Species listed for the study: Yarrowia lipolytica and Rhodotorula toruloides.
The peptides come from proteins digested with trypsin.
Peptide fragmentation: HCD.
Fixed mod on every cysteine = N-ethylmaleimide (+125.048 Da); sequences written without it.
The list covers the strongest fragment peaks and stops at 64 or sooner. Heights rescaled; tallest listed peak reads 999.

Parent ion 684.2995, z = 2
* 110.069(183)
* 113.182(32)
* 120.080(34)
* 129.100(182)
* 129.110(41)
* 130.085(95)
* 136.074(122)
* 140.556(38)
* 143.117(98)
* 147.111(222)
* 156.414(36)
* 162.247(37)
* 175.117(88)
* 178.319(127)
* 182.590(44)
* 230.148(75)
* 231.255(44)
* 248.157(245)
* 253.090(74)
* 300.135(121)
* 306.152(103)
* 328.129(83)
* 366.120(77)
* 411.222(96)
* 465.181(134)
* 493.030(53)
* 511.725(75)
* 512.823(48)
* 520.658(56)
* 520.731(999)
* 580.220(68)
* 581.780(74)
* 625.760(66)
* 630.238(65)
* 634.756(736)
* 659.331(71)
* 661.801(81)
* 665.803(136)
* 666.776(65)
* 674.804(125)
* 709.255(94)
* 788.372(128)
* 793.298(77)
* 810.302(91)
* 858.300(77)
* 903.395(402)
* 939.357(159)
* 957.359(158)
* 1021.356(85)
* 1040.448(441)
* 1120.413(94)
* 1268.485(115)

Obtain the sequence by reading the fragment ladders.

The precursor ion (m/z 684.2995, charge 2+) has a neutral mass of 1366.584 Da.

The y series is read from the C-terminus and starts from water plus a proton (19.018):
y1 147.111: +128.093 = K
y2 248.157: +101.046 = T
y3 411.222: +163.065 = Y
y5 659.331: +248.109 = perhaps F + T (order unknown)
y6 788.372: +129.041 = E
y7 903.395: +115.023 = D
y8 1040.448: +137.053 = H
y9 1268.485: +228.037 = C(+125.05)
What remains between the final y ion and the whole peptide (MH+)? 99.11 = V

Reading from the N-terminal end, the b series starts at a proton (1.007):
b2 328.129: +327.122 = perhaps C(+125.05) + V (order unknown)
b3 465.181: +137.052 = H
b4 580.220: +115.039 = D
b5 709.255: +129.035 = E
b6 810.302: +101.047 = T
b7 957.359: +147.057 = F
b8 1120.413: +163.054 = Y
Subtract the last b ion from the whole peptide (MH+, less water): 229.17 = a stretch that the mass alone does not identify

The peptide VCHDETFYTK is the match, with a theoretical mass of 1366.586 Da.

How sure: 99%
Matched peaks: y8^2 520.73; y9^2 634.76; y8 1040.45; y7 903.40; y2 248.16; y1 147.11; imm H 110.07; y1-18 129.10; b7-18 939.36; b7 957.36; b3 465.18; y6 788.37; imm Y 136.07; a2 300.14; y9 1268.49; y3 411.22; y1-17 130.09; b8 1120.41; b5 709.26; b6 810.30; b2 328.13; int. CH 366.12; y2-18 230.15; y8-18^2 511.73; int. HD 253.09; y5 659.33; b4 580.22; y9-18^2 625.76; imm F 120.08